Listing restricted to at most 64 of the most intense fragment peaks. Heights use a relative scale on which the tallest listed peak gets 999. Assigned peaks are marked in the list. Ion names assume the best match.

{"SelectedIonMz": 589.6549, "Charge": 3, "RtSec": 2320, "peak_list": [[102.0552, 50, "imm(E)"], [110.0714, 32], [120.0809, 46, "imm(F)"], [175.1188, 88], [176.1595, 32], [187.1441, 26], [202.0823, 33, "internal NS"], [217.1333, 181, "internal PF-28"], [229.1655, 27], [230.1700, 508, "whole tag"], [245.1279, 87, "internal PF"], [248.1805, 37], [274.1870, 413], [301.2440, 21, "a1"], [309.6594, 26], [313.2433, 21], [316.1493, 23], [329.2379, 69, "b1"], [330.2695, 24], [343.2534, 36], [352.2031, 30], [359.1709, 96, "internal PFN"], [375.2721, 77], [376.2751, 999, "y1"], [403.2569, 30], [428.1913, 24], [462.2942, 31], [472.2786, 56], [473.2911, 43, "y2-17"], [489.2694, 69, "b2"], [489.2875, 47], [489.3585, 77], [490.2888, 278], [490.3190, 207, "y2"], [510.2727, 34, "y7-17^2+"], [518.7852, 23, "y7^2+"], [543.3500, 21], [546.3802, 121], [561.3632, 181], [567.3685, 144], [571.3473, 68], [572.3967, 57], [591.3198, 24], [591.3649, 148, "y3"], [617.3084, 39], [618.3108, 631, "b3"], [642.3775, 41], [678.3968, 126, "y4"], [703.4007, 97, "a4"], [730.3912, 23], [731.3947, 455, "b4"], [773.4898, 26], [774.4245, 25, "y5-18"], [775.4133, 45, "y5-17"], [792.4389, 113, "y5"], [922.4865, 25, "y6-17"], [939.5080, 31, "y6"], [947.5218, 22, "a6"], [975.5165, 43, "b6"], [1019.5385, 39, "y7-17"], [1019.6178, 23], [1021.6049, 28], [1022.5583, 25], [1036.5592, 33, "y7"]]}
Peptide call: [+229.1629]-VC[+57.0215]EIPFNSTNK[+229.1629] [confident, 99%]
Mods: a TMT 6/10/11-plex tag on the N-terminus, carbamidomethylation on C2 and a TMT 6/10/11-plex tag on K11; Chemical formula: C72[13C]8H129N17[15N]2O23S; Monoisotopic mass: 1765.9439 Da; Error: -0.6 ppm; Share of listed intensity explained: 66%; Bond coverage: 10 of 10; Measured neutral mass: 1765.943 Da; Residues the ladder does not order: none

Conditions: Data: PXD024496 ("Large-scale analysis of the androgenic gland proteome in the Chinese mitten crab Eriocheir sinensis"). The material is from Eriocheir sinensis. Sample conditions: material: androgenic gland. Protease: trypsin. Instrument used: Q Exactive HF. Fragmentation used: HCD.